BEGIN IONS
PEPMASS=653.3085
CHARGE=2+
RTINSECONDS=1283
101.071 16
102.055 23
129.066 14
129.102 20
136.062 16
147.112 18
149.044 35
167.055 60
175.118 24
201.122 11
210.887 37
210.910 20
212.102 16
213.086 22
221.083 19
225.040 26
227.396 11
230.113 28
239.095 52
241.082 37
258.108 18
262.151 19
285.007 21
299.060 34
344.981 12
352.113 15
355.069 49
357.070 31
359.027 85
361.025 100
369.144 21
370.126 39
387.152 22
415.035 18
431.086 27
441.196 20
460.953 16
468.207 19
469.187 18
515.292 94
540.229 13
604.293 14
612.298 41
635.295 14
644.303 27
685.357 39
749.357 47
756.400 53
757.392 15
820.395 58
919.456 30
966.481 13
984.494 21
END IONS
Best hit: QEEVASM[Oxidation]PGVSR [99%]
Mods: oxidation on M7
Molecular formula: C52H88N16O21S
Error: -0.5 ppm
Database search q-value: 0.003
Precursor neutral mass: 1304.602 Da
Labelled peaks: 101.071 = a(1) | 102.055 = imm. E | 175.118 = y(1) | 230.113 = a(2) | 241.082 = b(2)-NH3 | 258.108 = b(2) | 262.151 = y(2) | 369.144 = b(3)-H2O | 370.126 = b(3)-NH3 | 387.152 = b(3) | 468.207 = b(4)-H2O | 469.187 = b(4)-NH3 | 515.292 = y(5) | 540.229 = b(5)-NH3 | 644.303 = prec-H2O++ | 685.357 = y(7)-CH4SO | 749.357 = y(7) | 756.400 = y(8)-CH4SO | 820.395 = y(8) | 919.456 = y(9)

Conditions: Digestion was done with trypsin. The mass spectrometer was Q Exactive HF-X.